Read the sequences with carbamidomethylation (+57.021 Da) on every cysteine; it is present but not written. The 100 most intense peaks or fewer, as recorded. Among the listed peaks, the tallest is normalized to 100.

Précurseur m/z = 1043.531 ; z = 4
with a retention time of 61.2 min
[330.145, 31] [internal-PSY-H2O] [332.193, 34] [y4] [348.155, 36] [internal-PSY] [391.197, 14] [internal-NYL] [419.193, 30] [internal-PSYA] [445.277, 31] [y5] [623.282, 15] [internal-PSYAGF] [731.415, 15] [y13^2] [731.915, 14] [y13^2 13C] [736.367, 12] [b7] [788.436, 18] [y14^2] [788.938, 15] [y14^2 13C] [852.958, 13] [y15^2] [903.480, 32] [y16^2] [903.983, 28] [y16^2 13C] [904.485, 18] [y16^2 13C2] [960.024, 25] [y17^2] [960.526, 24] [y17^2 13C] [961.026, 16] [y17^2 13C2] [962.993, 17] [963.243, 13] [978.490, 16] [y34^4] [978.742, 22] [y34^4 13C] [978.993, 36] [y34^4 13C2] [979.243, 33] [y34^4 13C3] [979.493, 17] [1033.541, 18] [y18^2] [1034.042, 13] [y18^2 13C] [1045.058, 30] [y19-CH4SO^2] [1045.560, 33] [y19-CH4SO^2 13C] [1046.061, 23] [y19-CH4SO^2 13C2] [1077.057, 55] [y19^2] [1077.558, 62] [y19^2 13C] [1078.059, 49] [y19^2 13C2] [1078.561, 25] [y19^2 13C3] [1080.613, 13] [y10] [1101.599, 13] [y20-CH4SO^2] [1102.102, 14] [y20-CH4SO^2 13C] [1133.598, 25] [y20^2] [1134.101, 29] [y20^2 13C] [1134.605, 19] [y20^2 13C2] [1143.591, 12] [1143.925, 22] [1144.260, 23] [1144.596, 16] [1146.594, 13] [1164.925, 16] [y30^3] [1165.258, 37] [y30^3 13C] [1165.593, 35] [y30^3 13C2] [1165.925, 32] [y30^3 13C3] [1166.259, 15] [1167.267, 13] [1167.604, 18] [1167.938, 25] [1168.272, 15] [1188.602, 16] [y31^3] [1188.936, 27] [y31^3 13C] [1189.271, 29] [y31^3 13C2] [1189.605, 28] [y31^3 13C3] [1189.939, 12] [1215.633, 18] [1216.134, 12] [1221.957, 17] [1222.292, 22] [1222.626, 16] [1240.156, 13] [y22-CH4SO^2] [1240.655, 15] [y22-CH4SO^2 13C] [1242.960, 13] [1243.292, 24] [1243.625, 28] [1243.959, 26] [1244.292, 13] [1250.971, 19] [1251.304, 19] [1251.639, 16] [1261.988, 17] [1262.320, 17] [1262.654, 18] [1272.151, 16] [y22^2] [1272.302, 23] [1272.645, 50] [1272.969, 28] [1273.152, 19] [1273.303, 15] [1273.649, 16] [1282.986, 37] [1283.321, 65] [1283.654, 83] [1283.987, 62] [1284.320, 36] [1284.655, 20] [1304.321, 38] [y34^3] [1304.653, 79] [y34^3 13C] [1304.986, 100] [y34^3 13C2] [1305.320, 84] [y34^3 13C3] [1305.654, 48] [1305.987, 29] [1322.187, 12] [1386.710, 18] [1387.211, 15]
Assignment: FLPSYAGFLM(+15.99)EKEVNYLSM(+15.99)LTENPQRPYYLVLGGAK (confidence 99%)
Formula: C193H292N44O55S2 | Theoretical neutral mass: 4170.0846 Da | Backbone bonds with an ion: 16 of 35 | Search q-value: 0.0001 | Taxon: Coprothermobacter proteolyticus | Neutral mass: 4170.095 Da

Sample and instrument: Recorded for this sample: organism: SEM1b microbial consortium (Ruminiclostridium thermocellum, Coprothermobacter proteolyticus, Methanothermobacter thermautotrophicus and others); material: cells from culture; medium: spruce cellulose medium; time: 23 h. Digestion was done with trypsin. Instrument: Q Exactive; fragmentation: HCD.